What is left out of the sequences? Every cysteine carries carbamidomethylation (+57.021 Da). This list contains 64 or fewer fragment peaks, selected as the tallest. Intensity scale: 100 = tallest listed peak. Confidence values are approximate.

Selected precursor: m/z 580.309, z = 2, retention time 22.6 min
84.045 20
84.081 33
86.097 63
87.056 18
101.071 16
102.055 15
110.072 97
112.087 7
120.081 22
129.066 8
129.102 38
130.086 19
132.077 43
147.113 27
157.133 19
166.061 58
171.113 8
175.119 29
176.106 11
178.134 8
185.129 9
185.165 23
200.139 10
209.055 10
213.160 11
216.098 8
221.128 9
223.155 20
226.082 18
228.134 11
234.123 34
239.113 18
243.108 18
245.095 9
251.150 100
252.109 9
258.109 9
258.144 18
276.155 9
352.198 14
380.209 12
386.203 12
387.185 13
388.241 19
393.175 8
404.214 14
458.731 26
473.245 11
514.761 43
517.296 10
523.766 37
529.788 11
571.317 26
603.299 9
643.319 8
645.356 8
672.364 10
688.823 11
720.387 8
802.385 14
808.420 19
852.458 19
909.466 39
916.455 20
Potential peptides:
#1 IHTYGAIQEK (confident)
Elemental formula: C52H82N14O16
Intensity explained: 57%
Backbone bonds with an ion: 8 of 9
Protein match: Very long-chain specific acyl-CoA dehydrogenase, mitochondrial (ACADVL, A0A671WET0)
Residues: 377-386
Taxon: Sparus aurata
Annotated peaks: b2 = 251.150, imm(H) = 110.072, imm(L/I) = 86.097, y9-H2O 2+ = 514.761, y8 = 909.466, y1-H2O = 129.102, y9 2+ = 523.766, imm(K-NH3) = 84.081, y1 = 147.113, imm(E-H2O) = 84.045, a2 = 223.155, y7 = 808.420, AI-CO internal = 157.133, y1-NH3 = 130.086, HT internal = 239.113, y2-H2O = 258.144, imm(Q) = 101.071, imm(E) = 102.055, y3 = 404.214, b3 = 352.198, y3-NH3 = 387.185, y3-H2O = 386.203, y4 = 517.296, y2 = 276.155, QE internal = 258.109, AI internal = 185.129, TYGA internal = 393.175, GA internal = 129.066, b6 = 643.319, y6 = 645.356

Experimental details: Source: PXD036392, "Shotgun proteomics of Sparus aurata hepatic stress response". organism=Sparus aurata. Sample conditions: material: liver; trial: overcrowding; time: 54 days. Enzyme used for proteolysis: trypsin. The instrument in this experiment was Q Exactive.